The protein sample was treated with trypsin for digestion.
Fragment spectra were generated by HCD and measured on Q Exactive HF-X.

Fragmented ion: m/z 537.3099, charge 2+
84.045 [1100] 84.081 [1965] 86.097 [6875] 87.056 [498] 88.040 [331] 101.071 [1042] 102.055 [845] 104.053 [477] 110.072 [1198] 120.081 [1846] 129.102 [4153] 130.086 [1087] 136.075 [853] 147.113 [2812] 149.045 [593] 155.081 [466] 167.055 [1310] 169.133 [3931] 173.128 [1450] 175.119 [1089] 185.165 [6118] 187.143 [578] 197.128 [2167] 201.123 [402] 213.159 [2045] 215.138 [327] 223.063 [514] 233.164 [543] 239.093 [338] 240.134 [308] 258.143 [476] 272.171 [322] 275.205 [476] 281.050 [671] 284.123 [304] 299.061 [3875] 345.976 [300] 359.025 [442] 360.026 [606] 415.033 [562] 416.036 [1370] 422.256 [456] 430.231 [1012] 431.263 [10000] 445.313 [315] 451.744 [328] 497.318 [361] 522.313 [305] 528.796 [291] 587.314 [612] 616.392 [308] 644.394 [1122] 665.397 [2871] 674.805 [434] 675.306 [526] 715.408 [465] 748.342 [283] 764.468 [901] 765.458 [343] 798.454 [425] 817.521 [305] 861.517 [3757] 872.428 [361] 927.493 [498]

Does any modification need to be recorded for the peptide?
No, none to report.

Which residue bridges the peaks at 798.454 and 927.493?
Taking the difference yields 129.039, in agreement with glutamate (E), residue mass 129.043.

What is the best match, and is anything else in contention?
#1 NRLIFPGEK (90%)

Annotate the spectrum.
84.05 -> E-H2O immonium, 84.08 -> K-NH3 immonium, 86.10 -> L/I immonium, 87.06 -> a1, 102.06 -> E immonium, 120.08 -> F immonium, 129.10 -> y1-H2O, 130.09 -> y1-NH3, 147.11 -> y1, 258.14 -> y2-H2O, 284.12 -> int. PGE, 430.23 -> y4, 497.32 -> b4, 528.80 -> prec-NH3++, 616.39 -> a5, 644.39 -> b5, 798.45 -> b7, 927.49 -> b8
Probably mixed in: LVPVGYGIKK (2+), giving 213.16 -> b2, 275.21 -> y2, 445.31 -> y4, 665.40 -> y6, 764.47 -> y7, 861.52 -> y8